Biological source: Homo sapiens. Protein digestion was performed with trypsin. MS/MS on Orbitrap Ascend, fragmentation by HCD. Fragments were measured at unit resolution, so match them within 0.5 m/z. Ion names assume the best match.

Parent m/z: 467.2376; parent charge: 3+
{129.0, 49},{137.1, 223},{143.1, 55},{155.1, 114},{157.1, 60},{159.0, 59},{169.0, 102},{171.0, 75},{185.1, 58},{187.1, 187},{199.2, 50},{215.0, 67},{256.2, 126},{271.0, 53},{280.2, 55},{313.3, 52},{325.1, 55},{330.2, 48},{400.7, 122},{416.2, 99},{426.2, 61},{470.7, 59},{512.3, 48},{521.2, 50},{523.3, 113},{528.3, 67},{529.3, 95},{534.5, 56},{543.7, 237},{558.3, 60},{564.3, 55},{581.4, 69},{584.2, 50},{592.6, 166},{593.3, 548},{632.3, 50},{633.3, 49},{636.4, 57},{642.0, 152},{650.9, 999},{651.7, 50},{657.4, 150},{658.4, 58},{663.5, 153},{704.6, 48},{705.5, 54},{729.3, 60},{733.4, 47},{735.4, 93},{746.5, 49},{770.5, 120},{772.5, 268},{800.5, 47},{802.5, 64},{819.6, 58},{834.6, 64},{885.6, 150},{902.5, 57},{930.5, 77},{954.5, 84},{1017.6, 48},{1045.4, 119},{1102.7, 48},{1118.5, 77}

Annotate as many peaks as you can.
y1-H2O (137.1) | y1 (155.1) | a2 (187.1) | b2 (215.0) | y2 (256.2) | y3 (416.2) | y4-NH3 (512.3) | y4 (529.3) | y8++ (543.7) | y9++ (593.3) | y10-H2O++ (642.0) | y10++ (650.9)

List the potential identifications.
VDVFR[Label:13C(6)15N(4)]EDLC[Carbamidomethyl]TK[Label:13C(6)15N(2)] (99%)

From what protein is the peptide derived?
Proteasome activator complex subunit 1 (PSME1, Q06323), residues 14 to 24.

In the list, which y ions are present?
y1, y2, y3, y4, y8, y9 and y10.

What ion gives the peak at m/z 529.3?
m/z 529.3 is labelled y4, which refers to the last 4 residues (LCTK), charge 1+.